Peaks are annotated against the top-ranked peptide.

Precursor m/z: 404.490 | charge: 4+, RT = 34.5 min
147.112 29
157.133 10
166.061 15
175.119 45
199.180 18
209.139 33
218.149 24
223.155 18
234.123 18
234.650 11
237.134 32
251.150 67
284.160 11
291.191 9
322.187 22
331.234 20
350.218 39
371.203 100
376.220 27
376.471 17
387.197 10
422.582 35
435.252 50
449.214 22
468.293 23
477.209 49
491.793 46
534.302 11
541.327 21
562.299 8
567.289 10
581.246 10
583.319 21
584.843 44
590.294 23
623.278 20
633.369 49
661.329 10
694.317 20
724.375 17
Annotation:
y1	175.12
y3	387.20
y6++	371.20
y7++	435.25
y8++	491.79
y9++	541.33
y10++	584.84
y11+++	422.58
y13++++	376.22
b2	251.15
b3	350.22
b5	534.30
b6	633.37
y6-NH3	724.38
a2	223.16
int(HV-CO)	209.14
int(HV)	237.13
int(VPS)	284.16
int(PTRPD)	567.29
y13++++ iso1	376.47
Proposed peptide: LHVPSVIKPTRPDR
Certainty: very strong, 99%
Modifications: none; Calculated mass: 1613.9366 Da; Intensity explained: 64%; Source protein: Electrogenic sodium bicarbonate cotransporter 4 (SLC4A5, Q9BY07); Neutral mass: 1613.931 Da

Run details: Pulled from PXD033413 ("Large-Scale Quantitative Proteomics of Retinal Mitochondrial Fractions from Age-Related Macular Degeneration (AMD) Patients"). This one is from Homo sapiens. Digested with trypsin. Run on Orbitrap Fusion Lumos.